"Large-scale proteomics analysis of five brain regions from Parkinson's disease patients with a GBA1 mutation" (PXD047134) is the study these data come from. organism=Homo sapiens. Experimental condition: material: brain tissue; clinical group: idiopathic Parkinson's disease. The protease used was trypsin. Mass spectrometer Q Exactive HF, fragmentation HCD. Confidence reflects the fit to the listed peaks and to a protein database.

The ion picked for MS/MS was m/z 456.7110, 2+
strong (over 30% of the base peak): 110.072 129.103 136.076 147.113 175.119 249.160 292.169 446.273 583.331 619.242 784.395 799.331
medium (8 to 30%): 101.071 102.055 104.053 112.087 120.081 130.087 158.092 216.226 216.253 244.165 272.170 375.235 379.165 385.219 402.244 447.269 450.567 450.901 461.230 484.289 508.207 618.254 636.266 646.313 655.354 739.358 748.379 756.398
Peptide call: LYQECEK (99%)
Modifications: none
Chemical formula: C39H61N9O14S
Calculated monoisotopic mass: 911.4059 Da
Error: +1.7 ppm
Explained intensity: 42%
Backbone bonds with an ion: 5 of 6
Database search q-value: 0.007
Observed mass: 911.407 Da
Residues the ladder does not order: C5-E6
Identified fragments: imm(Y) at 136.076, a2 at 249.160, y1-H2O at 129.103, y6 at 799.331, y5-NH3 at 619.242, y1 at 147.113, y5 at 636.266, imm(E) at 102.055, y5-H2O at 618.254, y3 at 379.165, y4 at 508.207, imm(Q) at 101.071, y1-NH3 at 130.087